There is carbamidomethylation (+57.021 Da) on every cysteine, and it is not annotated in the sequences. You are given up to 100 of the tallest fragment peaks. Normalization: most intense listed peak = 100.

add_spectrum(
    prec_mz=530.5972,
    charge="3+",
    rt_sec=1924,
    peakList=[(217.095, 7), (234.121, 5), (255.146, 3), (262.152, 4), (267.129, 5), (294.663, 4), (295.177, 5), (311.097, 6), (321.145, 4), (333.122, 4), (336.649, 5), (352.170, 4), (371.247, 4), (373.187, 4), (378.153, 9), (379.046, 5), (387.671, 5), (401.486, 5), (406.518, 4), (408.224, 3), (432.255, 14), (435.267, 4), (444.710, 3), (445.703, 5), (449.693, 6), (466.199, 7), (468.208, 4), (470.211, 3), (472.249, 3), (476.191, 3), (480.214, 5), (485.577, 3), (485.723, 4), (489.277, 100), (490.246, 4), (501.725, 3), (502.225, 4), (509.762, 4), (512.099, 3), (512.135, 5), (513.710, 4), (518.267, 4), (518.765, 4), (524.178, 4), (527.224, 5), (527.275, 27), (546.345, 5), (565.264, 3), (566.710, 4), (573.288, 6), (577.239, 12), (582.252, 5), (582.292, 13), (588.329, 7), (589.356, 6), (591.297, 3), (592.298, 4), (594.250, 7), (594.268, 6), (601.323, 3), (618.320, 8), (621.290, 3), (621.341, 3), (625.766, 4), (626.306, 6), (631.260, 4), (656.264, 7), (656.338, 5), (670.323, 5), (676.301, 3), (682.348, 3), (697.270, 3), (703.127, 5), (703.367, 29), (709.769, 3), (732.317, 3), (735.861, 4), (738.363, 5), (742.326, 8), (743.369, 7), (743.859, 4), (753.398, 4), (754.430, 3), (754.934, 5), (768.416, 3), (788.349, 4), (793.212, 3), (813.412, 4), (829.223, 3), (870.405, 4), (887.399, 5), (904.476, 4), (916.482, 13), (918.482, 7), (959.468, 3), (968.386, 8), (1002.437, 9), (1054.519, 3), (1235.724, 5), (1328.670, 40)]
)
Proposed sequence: NFFQHGGVDVGGLSR
Match confidence: very strong, 99%
Molecular formula: C70H104N22O21
Theoretical neutral mass: 1588.7746 Da
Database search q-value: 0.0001
From protein: Penicillin-binding protein 1A (pbpY, A0A0H3C958)
Location: 95-109
Organism: Caulobacter vibrioides
Precursor neutral mass: 1588.770 Da
Order taken from the database: G12-L13, S14-R15
Peak assignments:
234.12 a2+
262.15 y2+
432.26 y4+
470.21 FQHG internal
472.25 y5-NH3+
489.28 y5+
501.73 b9++
518.27 y11-H2O++
518.77 y11-NH3++
527.28 y11++
582.29 y12-H2O++
591.30 y12++
703.37 y7+
738.36 y14++
788.35 b7+
887.40 b8+
916.48 y10+
1002.44 b9+
1328.67 y13+

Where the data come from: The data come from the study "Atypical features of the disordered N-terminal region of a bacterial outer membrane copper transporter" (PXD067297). Sample origin: Caulobacter vibrioides NA1000. Sample details: strain: NA1000; medium: PYE. For digestion, trypsin was used. Mass spectrometer: timsTOF Pro.